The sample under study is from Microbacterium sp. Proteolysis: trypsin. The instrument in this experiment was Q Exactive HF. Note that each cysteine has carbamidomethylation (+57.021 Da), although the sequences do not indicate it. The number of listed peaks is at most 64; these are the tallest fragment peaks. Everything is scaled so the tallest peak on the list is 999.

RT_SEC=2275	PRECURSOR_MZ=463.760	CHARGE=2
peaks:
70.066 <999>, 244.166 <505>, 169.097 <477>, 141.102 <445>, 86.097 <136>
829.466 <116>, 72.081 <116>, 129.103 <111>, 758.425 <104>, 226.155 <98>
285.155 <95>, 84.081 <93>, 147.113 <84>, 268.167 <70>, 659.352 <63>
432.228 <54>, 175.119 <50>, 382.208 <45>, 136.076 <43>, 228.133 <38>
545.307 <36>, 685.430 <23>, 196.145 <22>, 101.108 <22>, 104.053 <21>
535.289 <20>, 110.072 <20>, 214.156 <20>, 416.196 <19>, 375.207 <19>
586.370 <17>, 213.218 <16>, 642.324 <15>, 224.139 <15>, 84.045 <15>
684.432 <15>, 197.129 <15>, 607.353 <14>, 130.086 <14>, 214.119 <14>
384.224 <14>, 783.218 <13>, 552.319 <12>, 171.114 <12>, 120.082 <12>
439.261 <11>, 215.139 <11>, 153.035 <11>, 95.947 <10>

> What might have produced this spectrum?
PAVNLGMPK
P(correct): 99%

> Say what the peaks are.
147.11 (y1); 244.17 (y2); 375.21 (y3); 432.23 (y4); 545.31 (y5); 659.35 (y6); 758.43 (y7); 829.47 (y8); 169.10 (b2); 268.17 (b3); 382.21 (b4); 552.32 (b6); 129.10 (y1-H2O); 130.09 (y1-NH3); 226.16 (y2-H2O); 642.32 (y6-NH3); 535.29 (b6-NH3); 141.10 (a2); 171.11 (AV internal); 214.12 (VN internal); 228.13 (NL internal); 285.16 (AVN internal); 384.22 (VNLG internal); 416.20 (NLGM internal); 70.07 (imm. P); 72.08 (imm. V); 84.08 (imm. K-NH3); 86.10 (imm. L/I); 101.11 (imm. K); 104.05 (imm. M)

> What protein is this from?
Flavodoxin-dependent (E)-4-hydroxy-3-methylbut-2-enyl-diphosphate synthase (ispG, A0ACD4B218, Microbacterium maritypicum), residues 2 to 10.

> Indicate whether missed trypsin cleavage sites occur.
No site was missed.

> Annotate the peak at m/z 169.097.
The ion b2 accounts for m/z 169.097: the first 2 residues (PA), charge 1+.

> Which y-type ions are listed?
y1, y2, y3, y4, y5, y6, y7 and y8.